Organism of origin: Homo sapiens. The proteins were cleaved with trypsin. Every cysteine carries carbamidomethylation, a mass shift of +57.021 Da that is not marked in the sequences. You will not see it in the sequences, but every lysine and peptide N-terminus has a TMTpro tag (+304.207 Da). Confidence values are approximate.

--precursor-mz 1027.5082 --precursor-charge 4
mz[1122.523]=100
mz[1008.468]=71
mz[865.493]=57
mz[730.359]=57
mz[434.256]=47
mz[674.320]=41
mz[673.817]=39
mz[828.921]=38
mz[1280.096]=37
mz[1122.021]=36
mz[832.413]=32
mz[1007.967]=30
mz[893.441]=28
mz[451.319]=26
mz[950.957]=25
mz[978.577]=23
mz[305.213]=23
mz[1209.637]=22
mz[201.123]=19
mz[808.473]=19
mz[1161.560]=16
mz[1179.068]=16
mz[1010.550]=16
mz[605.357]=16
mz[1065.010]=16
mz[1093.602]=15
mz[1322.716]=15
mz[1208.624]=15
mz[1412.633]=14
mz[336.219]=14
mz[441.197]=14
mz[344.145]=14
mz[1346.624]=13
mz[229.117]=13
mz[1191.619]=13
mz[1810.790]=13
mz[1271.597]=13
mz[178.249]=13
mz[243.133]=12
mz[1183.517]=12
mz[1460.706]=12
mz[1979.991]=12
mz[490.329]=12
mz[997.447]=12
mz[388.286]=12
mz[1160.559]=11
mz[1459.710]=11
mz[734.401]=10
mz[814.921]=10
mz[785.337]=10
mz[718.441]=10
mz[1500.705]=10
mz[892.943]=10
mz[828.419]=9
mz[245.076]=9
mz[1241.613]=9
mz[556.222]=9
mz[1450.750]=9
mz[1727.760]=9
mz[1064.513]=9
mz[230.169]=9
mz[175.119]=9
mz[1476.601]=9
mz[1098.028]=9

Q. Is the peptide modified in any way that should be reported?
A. No reportable modification.

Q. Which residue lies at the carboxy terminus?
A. Leucine or isoleucine (L/I)

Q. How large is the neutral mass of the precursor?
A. 4106.004 Da, from (m/z − 1.00728) × 4.

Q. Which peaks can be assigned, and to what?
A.
* 808.473 = y4
* 865.493 = y5
* 978.577 = y6
* 1093.602 = y7
* 1208.624 = y8
* 1450.750 = y10
* 1979.991 = y15
* 434.256 = b1
* 832.413 = b4
* 1160.559 = b7
* 1346.624 = b9
* 673.817 = b9^2
* 1459.710 = b10
* 730.359 = b10^2
* 828.419 = b12^2
* 892.943 = b13^2
* 1007.967 = b15^2
* 1064.513 = b16^2
* 1122.021 = b17^2
* 243.133 = y2-18
* 344.145 = internal-VED
* 441.197 = internal-PVED
* 556.222 = internal-PVEDD
* 605.357 = internal-GKD
* 718.441 = internal-DLGK
* 734.401 = internal-GKDE
* 305.213 = intact tag
* 674.320 = b9^2 M+1
* 1065.010 = b16^2 M+1
* 1209.637 = y8 M+1
* 1460.706 = b10 M+1

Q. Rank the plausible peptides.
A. EPWDGRDGELPVEDDIDLSDVELDDLGKDEL
Match probability: 99%

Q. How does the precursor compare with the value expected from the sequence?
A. The deviation from the calculated m/z of 1027.5070 is +1.2 ppm.

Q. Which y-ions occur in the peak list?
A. y4, y5, y6, y7, y8, y10 and y15.

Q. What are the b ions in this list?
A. b1, b4, b7, b9, b10, b12, b13, b15, b16 and b17.